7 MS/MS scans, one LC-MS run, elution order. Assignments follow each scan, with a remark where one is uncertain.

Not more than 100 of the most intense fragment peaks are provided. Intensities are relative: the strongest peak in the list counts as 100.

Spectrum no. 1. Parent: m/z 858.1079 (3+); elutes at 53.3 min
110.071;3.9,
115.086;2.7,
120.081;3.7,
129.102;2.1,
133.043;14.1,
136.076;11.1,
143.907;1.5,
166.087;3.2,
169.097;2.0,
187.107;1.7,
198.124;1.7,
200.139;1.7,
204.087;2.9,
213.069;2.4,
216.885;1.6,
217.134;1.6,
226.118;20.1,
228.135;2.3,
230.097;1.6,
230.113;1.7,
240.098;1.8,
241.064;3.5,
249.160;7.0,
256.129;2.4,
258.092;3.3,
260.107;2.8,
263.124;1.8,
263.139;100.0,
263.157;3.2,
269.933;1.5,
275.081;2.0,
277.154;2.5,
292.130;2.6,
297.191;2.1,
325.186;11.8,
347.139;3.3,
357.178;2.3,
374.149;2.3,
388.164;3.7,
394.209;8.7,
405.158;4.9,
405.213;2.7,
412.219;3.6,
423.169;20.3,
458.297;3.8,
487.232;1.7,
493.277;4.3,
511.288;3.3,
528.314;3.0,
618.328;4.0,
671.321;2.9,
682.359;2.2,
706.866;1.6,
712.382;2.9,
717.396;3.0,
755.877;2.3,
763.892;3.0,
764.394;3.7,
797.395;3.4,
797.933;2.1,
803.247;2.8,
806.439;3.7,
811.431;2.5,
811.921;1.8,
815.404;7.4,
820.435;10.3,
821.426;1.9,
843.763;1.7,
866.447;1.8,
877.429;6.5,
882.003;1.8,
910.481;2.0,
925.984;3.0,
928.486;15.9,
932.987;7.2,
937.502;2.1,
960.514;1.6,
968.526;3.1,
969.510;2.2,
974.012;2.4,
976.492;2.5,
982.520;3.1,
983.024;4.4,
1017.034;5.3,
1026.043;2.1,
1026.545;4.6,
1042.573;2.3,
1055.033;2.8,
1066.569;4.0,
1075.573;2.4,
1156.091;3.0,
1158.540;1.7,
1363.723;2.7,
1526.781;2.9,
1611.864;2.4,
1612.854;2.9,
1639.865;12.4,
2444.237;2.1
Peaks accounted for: 166.087 = y(1) +F; 263.139 = y(2) +P; 423.169 = y(3) +C(cam); 277.154 = b(2) +IY; 405.213 = b(3) +Q; 815.404 = b(7); 928.486 = b(8) +L; 706.866 = b(12)(2+); 1526.781 = b(13) +N; 763.892 = b(13)(2+); 1639.865 = b(14) +I; 820.435 = b(14)(2+); 932.987 = b(16)(2+) +PQ; 982.520 = b(17)(2+) +V; 1026.043 = b(18)(2+) +S; 1075.573 = b(19)(2+) +V; 405.158 = y(3)-H2O; 797.395 = b(7)-H2O; 910.481 = b(8)-H2O; 811.431 = b(14)-H2O(2+); 811.921 = b(14)-NH3(2+); 974.012 = b(17)-NH3(2+); 1017.034 = b(18)-H2O(2+); 1066.569 = b(19)-H2O(2+); 249.160 = a(2); 1611.864 = a(14); 169.097 = internal-VS-H2O; 187.107 = internal-VS; 198.124 = internal-PQ-CO; 200.139 = internal-NI-CO; 226.118 = internal-PQ; 228.135 = internal-NI; 230.097 = internal-C(cam)P-CO; 230.113 = internal-QT; 258.092 = internal-C(cam)P; 260.107 = internal-VC(cam); 275.081 = internal-C(cam)N; 292.130 = internal-YQ; 325.186 = internal-NIP; 347.139 = internal-SVC(cam); 374.149 = internal-VC(cam)N; 388.164 = internal-C(cam)NI; 412.219 = internal-PQVS; 487.232 = internal-VC(cam)NI; 511.288 = internal-PQVSV; 671.321 = internal-PQVSVC(cam); 712.382 = internal-PKVC(cam)NI; 110.071 = imm H; 120.081 = imm F; 133.043 = imm C(cam); 136.076 = imm Y; 764.394 = b(13)(2+) M+1; 983.024 = b(17)(2+) M+1; 1026.545 = b(18)(2+) M+1; 1612.854 = a(14) M+1
Shortlist: {"IYQTATHLPKVC(cam)NIPQVSVC(cam)PF": "secure"}
Mods: carbamidomethylation on C12 and carbamidomethylation on C20; Chemical formula: C116H182N30O32S2; Precursor mass error: +1.6 ppm; Explained intensity: 76%

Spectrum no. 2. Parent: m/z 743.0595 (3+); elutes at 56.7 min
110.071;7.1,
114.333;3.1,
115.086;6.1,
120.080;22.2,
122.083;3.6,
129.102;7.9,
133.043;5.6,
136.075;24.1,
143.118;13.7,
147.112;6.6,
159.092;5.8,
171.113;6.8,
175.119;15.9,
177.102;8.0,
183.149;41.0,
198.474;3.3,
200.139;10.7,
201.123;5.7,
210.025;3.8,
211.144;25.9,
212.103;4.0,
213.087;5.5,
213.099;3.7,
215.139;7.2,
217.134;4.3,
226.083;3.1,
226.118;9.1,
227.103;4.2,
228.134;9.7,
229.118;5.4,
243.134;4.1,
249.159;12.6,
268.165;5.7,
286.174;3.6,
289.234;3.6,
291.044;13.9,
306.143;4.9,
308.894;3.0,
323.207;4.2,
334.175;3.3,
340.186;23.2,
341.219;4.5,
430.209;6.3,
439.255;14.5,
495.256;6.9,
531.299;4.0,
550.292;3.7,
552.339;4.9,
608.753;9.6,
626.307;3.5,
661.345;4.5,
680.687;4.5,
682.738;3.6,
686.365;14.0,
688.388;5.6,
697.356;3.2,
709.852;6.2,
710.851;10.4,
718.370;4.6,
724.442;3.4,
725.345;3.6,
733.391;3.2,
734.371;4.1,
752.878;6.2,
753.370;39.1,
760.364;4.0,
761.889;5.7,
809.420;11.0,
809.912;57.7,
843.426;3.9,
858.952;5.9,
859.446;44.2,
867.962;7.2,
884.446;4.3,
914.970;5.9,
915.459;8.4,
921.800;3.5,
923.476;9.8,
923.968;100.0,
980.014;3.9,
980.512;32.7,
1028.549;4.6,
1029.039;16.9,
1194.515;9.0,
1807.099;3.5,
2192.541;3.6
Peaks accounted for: no assignments
Shortlist: unknown

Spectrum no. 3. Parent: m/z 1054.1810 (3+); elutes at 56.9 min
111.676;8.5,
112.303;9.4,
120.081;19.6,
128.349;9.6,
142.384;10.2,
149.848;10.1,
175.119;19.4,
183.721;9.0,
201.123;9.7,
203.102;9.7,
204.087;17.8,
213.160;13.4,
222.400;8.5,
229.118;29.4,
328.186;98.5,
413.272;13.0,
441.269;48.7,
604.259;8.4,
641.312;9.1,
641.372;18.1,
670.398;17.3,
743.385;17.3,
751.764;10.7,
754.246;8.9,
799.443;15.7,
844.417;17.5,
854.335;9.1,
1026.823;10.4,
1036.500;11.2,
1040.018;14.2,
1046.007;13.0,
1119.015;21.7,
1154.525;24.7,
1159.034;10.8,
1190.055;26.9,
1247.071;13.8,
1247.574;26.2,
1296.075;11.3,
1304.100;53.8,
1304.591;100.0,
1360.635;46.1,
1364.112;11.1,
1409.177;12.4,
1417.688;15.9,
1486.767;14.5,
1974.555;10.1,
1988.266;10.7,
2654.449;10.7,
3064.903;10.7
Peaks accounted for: 175.119 = y(1) +R; 670.398 = y(5); 799.443 = y(6) +E; 743.385 = y(12)(2+); 844.417 = y(14)(2+) +SN(deam); 1119.015 = y(18)(2+); 1154.525 = y(19)(2+) +A; 1190.055 = y(20)(2+) +A; 1247.071 = y(21)(2+) +N; 1304.100 = y(22)(2+) +N; 1360.635 = y(23)(2+) +I; 229.118 = b(2) +ID; 328.186 = b(3) +V; 441.269 = b(4) +L; 201.123 = a(2); 413.272 = a(4); 213.160 = internal-VL; 1247.574 = y(21)(2+) M+1; 1304.591 = y(22)(2+) M+1
Shortlist: {"IDVLINNAAEQYESN(deam)SIEEIDEPRLER": "probable"}
Mods: deamidation on N15; Chemical formula: C134H214N36O52; Precursor mass error: +0.1 ppm; Explained intensity: 64%

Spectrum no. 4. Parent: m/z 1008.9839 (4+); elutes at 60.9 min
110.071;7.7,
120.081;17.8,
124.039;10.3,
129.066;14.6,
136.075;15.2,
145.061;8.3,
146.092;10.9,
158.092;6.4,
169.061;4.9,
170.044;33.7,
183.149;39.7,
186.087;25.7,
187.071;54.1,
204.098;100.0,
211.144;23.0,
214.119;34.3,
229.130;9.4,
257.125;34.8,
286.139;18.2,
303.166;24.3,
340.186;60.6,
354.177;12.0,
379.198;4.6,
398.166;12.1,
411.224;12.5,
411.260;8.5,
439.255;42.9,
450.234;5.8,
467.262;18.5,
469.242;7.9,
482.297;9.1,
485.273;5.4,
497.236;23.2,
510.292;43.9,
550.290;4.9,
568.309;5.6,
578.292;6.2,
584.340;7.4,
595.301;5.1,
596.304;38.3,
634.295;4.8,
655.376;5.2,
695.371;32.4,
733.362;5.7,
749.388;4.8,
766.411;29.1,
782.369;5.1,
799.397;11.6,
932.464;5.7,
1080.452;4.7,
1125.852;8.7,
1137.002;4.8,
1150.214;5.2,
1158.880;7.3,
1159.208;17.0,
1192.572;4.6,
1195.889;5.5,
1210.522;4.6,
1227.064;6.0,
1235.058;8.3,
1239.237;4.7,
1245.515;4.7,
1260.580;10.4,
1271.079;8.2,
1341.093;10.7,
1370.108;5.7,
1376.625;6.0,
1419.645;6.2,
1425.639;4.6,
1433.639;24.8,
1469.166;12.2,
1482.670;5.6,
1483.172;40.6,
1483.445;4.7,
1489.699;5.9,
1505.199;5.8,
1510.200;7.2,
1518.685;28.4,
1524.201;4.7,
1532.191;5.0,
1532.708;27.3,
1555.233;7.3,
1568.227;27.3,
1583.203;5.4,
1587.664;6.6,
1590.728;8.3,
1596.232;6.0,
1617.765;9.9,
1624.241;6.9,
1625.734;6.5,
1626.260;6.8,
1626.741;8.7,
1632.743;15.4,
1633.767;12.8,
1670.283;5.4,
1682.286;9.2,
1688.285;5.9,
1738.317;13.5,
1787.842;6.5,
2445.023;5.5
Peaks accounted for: 204.098 = y(2) +NA; 303.166 = y(3) +V; 799.397 = y(9); 129.066 = b(2) +AG; 257.125 = b(3) +Q; 354.177 = b(4) +P; 467.262 = b(5) +I; 596.304 = b(6) +E; 695.371 = b(7) +V; 766.411 = b(8) +A; 1617.765 = b(29)(2+); 186.087 = y(2)-H2O; 187.071 = y(2)-NH3; 286.139 = y(3)-NH3; 782.369 = y(9)-NH3; 1625.734 = y(30)-NH3(2+); 450.234 = b(5)-NH3; 578.292 = b(6)-H2O; 749.388 = b(8)-NH3; 1370.108 = b(25)-H2O(2+); 229.130 = a(3); 568.309 = a(6); 340.186 = internal-PIE; 398.166 = internal-PN(deam)GGA; 439.255 = internal-PIEV; 497.236 = internal-SYVF; 510.292 = internal-PIEVA; 110.071 = imm H; 120.081 = imm F; 136.075 = imm Y
Shortlist: {"AGQPIEVAPSYVFLAC(cam)NHC(cam)SSYFTGQVLHPN(deam)GGAVVNA": "probable", "AGQPIEVAPSYVFLAC(cam)NHC(cam)SSYFTGQVLHPNGGAVVNA at M+1": "outside chance"}
Either deamidation, or the instrument picked a heavier isotope.
Mods: carbamidomethylation on C16, carbamidomethylation on C19 and deamidation on N31; Chemical formula: C179H266N48O55S2; Precursor mass error: +3.2 ppm; Explained intensity: 49%

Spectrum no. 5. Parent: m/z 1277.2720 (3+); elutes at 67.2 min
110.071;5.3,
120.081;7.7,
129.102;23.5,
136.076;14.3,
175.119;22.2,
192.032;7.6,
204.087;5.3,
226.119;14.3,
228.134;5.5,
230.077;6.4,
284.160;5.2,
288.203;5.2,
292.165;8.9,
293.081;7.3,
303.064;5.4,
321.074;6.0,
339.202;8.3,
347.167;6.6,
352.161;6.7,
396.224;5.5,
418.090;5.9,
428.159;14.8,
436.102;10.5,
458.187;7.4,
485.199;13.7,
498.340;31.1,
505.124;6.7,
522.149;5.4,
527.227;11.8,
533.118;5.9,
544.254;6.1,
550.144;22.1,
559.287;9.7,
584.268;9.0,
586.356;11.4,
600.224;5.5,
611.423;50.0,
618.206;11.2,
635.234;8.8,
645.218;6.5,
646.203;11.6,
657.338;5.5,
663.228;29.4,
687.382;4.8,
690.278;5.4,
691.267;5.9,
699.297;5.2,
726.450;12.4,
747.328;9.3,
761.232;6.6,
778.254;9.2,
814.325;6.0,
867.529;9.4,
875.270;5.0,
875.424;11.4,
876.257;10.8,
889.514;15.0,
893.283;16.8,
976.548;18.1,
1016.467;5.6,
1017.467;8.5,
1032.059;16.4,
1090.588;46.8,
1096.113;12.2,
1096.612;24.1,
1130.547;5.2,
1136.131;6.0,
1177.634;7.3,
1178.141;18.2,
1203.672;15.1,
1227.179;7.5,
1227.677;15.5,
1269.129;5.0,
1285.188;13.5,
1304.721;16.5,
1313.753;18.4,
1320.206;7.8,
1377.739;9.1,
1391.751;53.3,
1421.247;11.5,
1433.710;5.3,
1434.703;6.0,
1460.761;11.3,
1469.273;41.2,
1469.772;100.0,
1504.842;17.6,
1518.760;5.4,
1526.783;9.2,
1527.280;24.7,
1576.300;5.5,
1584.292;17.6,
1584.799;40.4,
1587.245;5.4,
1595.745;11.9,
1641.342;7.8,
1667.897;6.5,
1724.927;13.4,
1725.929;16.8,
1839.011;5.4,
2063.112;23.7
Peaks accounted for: 175.119 = y(1) +R; 347.167 = y(3) +GD; 691.267 = y(6) +NDN(deam); 1017.467 = y(9) +QVV; 1130.547 = y(10) +I; 1587.245 = y(29)(2+); 544.254 = b(5); 657.338 = b(6) +L; 428.159 = b(4)-NH3; 527.227 = b(5)-NH3; 136.076 = imm Y
Shortlist: {"QNAMVLPQWN(deam)ANANAVLYVTDGEAQIQVVNDN(deam)GDR": "outside chance", "QNAMVLPQWNANAN(deam)AVLYVTDGEAQIQVVNDN(deam)GDR": "outside chance", "QNAMVLPQWNAN(deam)ANAVLYVTDGEAQIQVVNDN(deam)GDR": "outside chance"}
The fragments leave the site open.

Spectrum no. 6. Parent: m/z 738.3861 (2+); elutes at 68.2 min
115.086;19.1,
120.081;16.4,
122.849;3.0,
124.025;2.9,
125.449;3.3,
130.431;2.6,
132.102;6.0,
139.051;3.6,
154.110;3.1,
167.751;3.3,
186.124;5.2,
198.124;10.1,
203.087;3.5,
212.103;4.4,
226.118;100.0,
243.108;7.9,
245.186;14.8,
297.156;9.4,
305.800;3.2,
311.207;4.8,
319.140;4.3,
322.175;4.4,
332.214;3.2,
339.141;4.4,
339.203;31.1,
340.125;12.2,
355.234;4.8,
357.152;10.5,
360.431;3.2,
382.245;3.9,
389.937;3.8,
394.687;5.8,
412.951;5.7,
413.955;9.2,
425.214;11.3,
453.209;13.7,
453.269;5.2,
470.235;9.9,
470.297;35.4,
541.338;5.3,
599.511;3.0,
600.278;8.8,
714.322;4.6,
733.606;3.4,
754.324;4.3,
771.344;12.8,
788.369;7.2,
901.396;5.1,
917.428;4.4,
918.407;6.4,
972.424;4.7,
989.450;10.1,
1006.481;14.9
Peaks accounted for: 132.102 = y(1) +L; 245.186 = y(2) +I; 470.297 = y(4) +PQ; 541.338 = y(5) +A; 243.108 = b(2) +QN; 357.152 = b(3) +N; 470.235 = b(4) +I; 788.369 = b(7) +FNG; 1006.481 = b(9) +FA; 355.234 = y(3)-H2O; 453.269 = y(4)-NH3; 339.141 = b(3)-H2O; 340.125 = b(3)-NH3; 453.209 = b(4)-NH3; 600.278 = b(5)-NH3; 714.322 = b(6)-NH3; 771.344 = b(7)-NH3; 917.428 = b(8)-H2O; 918.407 = b(8)-NH3; 989.450 = b(9)-NH3; 198.124 = internal-PQ-CO; 226.118 = internal-PQ; 297.156 = internal-APQ; 319.140 = internal-FNG; 339.203 = internal-PQI; 120.081 = imm F
Shortlist: {"QNNIFNGFAPQIL": "secure"}
Mods: none; Chemical formula: C68H102N18O19; Precursor mass error: +0.5 ppm; Explained intensity: 74%

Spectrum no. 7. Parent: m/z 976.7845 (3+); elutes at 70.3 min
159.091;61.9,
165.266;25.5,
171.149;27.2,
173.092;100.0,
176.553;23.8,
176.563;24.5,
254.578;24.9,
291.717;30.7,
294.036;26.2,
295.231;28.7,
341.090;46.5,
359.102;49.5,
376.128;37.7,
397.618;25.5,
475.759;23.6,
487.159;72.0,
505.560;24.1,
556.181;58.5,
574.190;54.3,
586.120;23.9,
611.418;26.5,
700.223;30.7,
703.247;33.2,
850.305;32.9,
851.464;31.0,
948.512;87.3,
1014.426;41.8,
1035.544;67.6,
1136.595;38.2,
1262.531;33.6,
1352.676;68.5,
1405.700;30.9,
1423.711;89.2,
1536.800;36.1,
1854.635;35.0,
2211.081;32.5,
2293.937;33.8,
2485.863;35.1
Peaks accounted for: 851.464 = y(7); 948.512 = y(8) +P; 1035.544 = y(9) +S; 1136.595 = y(10) +T; 1352.676 = y(12) +TD; 1423.711 = y(13) +A; 1536.800 = y(14) +L; 359.102 = b(3) +C(cam)SQ(-nh3); 487.159 = b(4) +Q; 574.190 = b(5) +S; 850.305 = b(7) +FE; 1405.700 = y(13)-H2O; 341.090 = b(3)-H2O; 556.181 = b(5)-H2O; 703.247 = b(6)-H2O; 173.092 = internal-AT; 159.091 = imm W
Shortlist: {"C(cam)SQ(-nh3)QSFEVEQWLATDTSPYELTAVR": "outside chance"}

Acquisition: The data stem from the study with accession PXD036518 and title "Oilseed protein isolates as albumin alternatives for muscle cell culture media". The study tests bulk oilseed protein isolates from rapeseed, cottonseed and soybean as cheap replacements for recombinant albumin in serum-free media for bovine muscle stem cells. The isolates were characterized by shotgun proteomics to relate their protein composition to their function in culture. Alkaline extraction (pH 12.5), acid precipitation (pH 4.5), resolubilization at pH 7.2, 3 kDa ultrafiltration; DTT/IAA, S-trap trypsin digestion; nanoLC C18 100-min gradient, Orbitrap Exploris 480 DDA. Sample conditions: organism: Brassica napus; material: rapeseed protein isolate; extract: alkaline extraction, acid precipitation, soluble at pH 7.2, ultrafiltration 3 kDa. Protease: trypsin. Run on Orbitrap Exploris 480, fragmented with HCD.